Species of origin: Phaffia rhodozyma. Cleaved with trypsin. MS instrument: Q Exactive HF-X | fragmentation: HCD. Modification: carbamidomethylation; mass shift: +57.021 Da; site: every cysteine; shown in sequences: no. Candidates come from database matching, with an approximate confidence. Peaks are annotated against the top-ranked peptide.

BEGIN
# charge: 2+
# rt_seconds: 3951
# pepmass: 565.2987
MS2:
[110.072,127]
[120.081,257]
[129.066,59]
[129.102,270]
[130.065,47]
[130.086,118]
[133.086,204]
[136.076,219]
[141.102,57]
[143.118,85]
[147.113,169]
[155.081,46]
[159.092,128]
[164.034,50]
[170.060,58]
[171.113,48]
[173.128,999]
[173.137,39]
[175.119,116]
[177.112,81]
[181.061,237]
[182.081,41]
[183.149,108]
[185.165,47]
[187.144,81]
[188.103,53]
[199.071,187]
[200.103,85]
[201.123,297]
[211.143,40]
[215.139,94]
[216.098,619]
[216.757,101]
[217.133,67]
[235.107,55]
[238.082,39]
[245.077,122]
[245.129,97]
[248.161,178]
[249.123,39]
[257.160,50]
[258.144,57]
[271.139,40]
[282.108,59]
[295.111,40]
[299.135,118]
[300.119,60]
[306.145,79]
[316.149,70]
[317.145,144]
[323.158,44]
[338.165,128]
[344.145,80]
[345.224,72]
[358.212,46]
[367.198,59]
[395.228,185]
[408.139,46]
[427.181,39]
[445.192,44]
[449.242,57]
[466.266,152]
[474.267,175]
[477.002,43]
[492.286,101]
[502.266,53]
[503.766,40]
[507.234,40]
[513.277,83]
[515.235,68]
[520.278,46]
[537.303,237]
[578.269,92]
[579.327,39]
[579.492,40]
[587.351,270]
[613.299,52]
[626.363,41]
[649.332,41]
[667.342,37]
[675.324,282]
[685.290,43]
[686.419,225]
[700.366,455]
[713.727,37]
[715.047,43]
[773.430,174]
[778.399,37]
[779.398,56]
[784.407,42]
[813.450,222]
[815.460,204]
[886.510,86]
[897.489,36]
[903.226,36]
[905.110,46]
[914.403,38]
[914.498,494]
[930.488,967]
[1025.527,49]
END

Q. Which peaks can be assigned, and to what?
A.
  147.113 y1
  248.161 y2
  395.228 y3
  466.266 y4
  537.303 y5
  700.366 y6
  813.450 y7
  914.498 y8
  216.098 b2
  317.145 b3
  129.102 y1-H2O
  130.086 y1-NH3
  449.242 y4-NH3
  520.278 y5-NH3
  1025.527 y9-NH3
  199.071 b2-NH3
  299.135 b3-H2O
  300.119 b3-NH3
  188.103 a2
  306.145 internal YAA
  120.081 immonium F
  136.076 immonium Y

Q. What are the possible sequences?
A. SQTLYAAFTK (0.99)
Looks chimeric with: TVDEVIEAVR/2 at m/z 565.81, with y1 175.119, b2 201.123, b3 316.149, y3 345.224, b4 445.192, y4 474.267, y5 587.351, y6 686.419, y7 815.460, y8 930.488